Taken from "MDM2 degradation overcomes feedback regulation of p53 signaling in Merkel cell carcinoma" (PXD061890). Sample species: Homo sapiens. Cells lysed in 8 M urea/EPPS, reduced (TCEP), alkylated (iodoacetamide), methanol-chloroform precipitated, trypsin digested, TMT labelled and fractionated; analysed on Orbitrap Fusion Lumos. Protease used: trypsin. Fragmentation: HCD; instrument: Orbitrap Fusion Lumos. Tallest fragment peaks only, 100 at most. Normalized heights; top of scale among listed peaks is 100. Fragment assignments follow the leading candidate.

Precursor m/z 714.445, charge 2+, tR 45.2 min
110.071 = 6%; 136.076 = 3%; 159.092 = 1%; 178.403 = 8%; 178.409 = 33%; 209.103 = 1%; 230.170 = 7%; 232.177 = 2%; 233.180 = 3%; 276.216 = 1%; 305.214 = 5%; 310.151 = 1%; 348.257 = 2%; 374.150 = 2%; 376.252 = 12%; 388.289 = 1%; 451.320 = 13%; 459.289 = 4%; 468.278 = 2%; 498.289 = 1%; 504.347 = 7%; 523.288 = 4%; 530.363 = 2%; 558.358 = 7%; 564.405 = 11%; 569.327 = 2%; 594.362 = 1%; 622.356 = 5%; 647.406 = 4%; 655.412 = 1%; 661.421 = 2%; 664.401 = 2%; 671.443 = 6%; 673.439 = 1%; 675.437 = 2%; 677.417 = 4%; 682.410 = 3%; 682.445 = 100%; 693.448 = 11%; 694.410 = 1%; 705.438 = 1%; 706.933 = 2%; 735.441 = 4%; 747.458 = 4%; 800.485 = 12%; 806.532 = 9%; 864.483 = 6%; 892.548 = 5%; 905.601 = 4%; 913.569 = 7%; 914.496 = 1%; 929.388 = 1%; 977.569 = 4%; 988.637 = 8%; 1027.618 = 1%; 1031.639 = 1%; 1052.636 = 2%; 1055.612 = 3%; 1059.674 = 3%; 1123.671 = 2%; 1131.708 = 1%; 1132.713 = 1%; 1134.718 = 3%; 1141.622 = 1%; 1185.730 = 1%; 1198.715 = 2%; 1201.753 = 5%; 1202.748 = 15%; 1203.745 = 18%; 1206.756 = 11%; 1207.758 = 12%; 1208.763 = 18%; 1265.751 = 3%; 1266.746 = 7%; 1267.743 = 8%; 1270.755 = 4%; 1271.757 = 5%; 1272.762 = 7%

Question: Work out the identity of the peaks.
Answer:
| m/z | ion |
|---|---|
| 451.320 | y1 |
| 564.405 | y2 |
| 693.448 | y3 |
| 806.532 | y4 |
| 905.601 | y5 |
| 1052.636 | y6 |
| 376.252 | b1 |
| 523.288 | b2 |
| 622.356 | b3 |
| 735.441 | b4 |
| 864.483 | b5 |
| 977.569 | b6 |
| 675.437 | y3-18 |
| 988.637 | y6-64 |
| 459.289 | b2-64 |
| 558.358 | b3-64 |
| 671.443 | b4-64 |
| 800.485 | b5-64 |
| 913.569 | b6-64 |
| 348.257 | a1 |
| 594.362 | a3 |
| 682.445 | parent-64^2+ |
| 705.438 | parent-18^2+ |
| 305.214 | intact tag |

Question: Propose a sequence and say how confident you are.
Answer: [TMTpro]-AM[Oxidation]VLELK[TMTpro] (99%)

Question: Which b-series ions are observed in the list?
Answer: b1, b2, b3, b4, b5 and b6.

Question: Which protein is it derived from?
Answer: NEDD8 ultimate buster 1 (NUB1, Q9Y5A7), residues 153 to 159.